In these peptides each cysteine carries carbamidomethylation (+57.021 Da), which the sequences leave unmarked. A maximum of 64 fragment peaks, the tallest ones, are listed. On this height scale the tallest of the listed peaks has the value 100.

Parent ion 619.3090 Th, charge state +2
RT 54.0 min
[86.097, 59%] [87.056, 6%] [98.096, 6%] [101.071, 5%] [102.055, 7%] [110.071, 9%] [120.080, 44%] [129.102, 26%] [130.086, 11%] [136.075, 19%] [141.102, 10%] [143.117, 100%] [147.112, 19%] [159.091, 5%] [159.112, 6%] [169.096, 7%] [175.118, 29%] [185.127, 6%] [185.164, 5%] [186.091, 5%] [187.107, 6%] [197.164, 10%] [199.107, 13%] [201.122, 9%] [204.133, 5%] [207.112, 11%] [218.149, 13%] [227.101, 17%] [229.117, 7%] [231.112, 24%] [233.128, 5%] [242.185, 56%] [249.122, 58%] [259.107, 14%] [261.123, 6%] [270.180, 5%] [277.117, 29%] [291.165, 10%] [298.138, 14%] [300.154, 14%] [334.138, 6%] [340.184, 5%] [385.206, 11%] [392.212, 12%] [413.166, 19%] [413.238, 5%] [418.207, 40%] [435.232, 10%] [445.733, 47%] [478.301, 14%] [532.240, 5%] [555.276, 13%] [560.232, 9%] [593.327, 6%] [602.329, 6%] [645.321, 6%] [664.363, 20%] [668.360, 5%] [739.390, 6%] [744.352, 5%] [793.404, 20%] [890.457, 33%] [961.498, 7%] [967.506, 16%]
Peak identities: 86.097: Imm-L/I; 249.122: a2+; 445.733: y8++; 120.080: Imm-F; 890.457: y8+; 277.117: b2+; 129.102: y1-H2O+; 664.363: y6+; 793.404: y7+; 147.112: y1+; 413.166: internal PEAD; 259.107: b2-H2O+; 478.301: y4+; 298.138: internal APE; 218.149: y2+; 130.086: y1-NH3+; 560.232: internal PEADF; 201.122: y2-NH3+; 961.498: y9+; 102.055: a1+; 593.327: y5+; 334.138: internal ADF
Call: EFAPEADFLAK (prob. 99%)
Modified residues: none | Chemical formula: C58H84N12O18 | Calculated mass: 1236.6027 Da | Protein: Uncharacterized protein (PHATRDRAFT_47103, B7G2G3) | Protein positions: 117-127 | Protein's organism: Phaeodactylum tricornutum | Measured neutral mass: 1236.603 Da | Residues the ladder does not order: E1-F2, F8-L9

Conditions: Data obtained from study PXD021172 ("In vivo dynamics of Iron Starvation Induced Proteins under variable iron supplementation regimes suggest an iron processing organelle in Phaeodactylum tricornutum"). Material from Phaeodactylum tricornutum was analysed. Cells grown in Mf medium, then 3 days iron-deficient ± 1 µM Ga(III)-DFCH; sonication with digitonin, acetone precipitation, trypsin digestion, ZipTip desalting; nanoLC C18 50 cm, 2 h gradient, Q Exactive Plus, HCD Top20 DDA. Experimental condition: material: cells. Protease used: trypsin. For these measurements the instrument was Q Exactive Plus.